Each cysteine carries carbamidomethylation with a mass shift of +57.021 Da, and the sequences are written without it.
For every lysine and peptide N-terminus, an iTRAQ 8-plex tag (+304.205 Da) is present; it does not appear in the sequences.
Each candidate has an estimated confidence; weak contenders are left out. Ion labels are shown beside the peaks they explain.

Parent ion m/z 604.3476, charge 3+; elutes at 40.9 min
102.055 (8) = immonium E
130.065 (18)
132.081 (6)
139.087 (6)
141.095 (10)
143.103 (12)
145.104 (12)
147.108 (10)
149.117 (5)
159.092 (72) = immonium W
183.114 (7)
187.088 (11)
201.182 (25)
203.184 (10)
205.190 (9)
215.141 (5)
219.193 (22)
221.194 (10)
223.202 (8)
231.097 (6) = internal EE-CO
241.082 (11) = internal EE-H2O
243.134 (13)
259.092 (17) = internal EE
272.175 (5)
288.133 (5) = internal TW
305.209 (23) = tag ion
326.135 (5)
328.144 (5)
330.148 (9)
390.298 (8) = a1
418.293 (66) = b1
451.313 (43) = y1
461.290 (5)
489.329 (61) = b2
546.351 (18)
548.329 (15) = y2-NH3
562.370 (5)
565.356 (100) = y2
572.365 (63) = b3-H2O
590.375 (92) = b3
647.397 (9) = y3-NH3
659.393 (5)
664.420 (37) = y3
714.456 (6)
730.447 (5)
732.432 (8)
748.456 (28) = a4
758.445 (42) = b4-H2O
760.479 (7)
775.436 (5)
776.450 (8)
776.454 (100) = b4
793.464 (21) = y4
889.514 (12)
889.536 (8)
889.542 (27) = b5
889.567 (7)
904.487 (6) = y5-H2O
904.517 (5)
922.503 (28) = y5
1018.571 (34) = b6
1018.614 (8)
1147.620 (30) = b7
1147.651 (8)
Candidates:
- LATWIEEVNK (0.99)
Modified residues: only the fixed ones
Molecular formula: C69[13C]14H135N19[15N]2O23
Theoretical neutral mass: 1810.0450 Da
Intensity explained: 74%
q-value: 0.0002
Protein match: glutathione transferase (Ahy_B06g082149, A0A444YMV2)
Residues: 202-211
Precursor neutral mass: 1810.021 Da
Residues whose order the peaks leave open: none

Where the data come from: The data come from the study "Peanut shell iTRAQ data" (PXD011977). Organism of origin: Arachis hypogaea. Sample conditions: run type: fraction series; material: shell; extract: high-pH reversed-phase peptide fraction; itraq channels: mixed treatment conditions. The protease used was trypsin. Recorded on TripleTOF 5600.